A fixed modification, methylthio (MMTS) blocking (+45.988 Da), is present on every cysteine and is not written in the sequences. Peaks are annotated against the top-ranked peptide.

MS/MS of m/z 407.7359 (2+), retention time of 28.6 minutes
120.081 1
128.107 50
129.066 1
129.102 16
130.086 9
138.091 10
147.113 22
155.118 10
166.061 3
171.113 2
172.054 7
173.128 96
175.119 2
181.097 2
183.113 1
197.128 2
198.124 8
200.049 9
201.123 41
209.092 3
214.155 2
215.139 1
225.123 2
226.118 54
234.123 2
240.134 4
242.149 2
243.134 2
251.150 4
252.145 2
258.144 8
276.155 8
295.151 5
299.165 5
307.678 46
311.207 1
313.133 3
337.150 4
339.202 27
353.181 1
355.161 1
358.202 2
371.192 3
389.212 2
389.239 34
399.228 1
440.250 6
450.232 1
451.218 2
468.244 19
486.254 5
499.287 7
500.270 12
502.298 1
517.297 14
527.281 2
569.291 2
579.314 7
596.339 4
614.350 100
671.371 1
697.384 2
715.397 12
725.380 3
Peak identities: 129.102 (y1-H2O), 130.086 (y1-NH3), 147.113 (y1), 173.128 (a2), 183.113 (b2-H2O), 198.124 (internal-PQ-CO), 201.123 (b2), 214.155 (internal-QL-CO), 215.139 (internal-LE-CO), 225.123 (internal-LE-H2O), 226.118 (internal-PQ), 242.149 (internal-QL), 243.134 (internal-LE), 258.144 (y2-H2O), 276.155 (y2), 299.165 (y5-NH3^2+), 307.678 (y5^2+), 339.202 (internal-PQL), 353.181 (internal-QLE-H2O), 358.202 (y6^2+), 371.192 (internal-QLE), 389.239 (y3), 440.250 (internal-TPQL), 468.244 (internal-PQLE), 499.287 (y4-H2O), 500.270 (y4-NH3), 517.297 (y4), 596.339 (y5-H2O), 614.350 (y5), 697.384 (y6-H2O), 715.397 (y6)
Candidate peptides:
1) VTPQLEK - very strong
PTMs: none
Elemental formula: C36H63N9O12
Calculated monoisotopic mass: 813.4596 Da
Precursor mass error: -2.9 ppm
Share of listed intensity explained: 78%
Cleavages seen: 6 of 6
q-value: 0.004
Measured neutral mass: 813.457 Da

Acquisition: The sample material stems from Marchantia polymorpha. Cleaved with trypsin. The instrument was Orbitrap Exploris 480, and the fragmentation method was HCD.